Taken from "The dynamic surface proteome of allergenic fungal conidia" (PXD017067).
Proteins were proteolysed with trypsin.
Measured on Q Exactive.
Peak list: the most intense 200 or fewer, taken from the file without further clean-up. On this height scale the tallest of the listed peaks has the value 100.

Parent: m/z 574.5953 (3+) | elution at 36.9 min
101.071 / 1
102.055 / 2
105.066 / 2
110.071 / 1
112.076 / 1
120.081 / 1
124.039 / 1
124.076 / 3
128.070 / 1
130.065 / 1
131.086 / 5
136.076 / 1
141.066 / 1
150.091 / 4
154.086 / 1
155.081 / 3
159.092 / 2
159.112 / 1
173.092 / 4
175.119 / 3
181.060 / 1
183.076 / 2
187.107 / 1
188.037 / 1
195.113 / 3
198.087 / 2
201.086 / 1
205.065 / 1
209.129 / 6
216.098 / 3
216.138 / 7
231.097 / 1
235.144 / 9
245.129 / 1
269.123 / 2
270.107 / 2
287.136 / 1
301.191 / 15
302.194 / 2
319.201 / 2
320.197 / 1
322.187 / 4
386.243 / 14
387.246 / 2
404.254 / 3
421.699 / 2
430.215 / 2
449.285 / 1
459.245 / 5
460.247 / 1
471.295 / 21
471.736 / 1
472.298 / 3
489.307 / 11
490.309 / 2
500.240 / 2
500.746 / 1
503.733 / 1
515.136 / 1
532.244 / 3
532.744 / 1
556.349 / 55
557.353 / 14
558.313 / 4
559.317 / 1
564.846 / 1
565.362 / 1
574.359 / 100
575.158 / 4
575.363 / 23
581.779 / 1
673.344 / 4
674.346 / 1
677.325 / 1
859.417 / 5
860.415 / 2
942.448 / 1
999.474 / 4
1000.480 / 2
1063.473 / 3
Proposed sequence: EASQGSVGM(ox)WDVHFR
Assignment confidence: high, 99%
Mods: oxidation on M9
Formula: C74H108N22O24S
Monoisotopic mass: 1720.7628 Da
Explained intensity: 16%
Cleavages seen: 10 of 14
From protein: Exo-beta-1,3-glucanase Exg0 (AFUA_1G14450, E9R226)
Residues: 696-710
Observed mass: 1720.764 Da
Peptide ends: one end was not made by the enzyme
Order not fixed by the main ion series: E1-A2, S3-S6
Peaks accounted for:
ion	m/z
Imm-Q	101.071
a1	102.055
Imm-H	110.071
Imm-F	120.081
Imm-W	159.092
a2	173.092
y1	175.119
b2-H2O	183.076
b2	201.086
b3-H2O	270.107
y2	322.187
y6-NH3++	421.699
y6++	430.215
y3	459.245
y3 isotope	460.247
y7-CH4SO++	471.736
y8-CH4SO++	500.240
y8-CH4SO++ isotope	500.746
y7++	503.733
y8++	532.244
y8++ isotope	532.744
y4	558.313
y4 isotope	559.317
y9++	581.779
y5	673.344
y5 isotope	674.346
y6	859.417
y6 isotope	860.415
y8-CH4SO	999.474
y8-CH4SO isotope	1000.480
y8	1063.473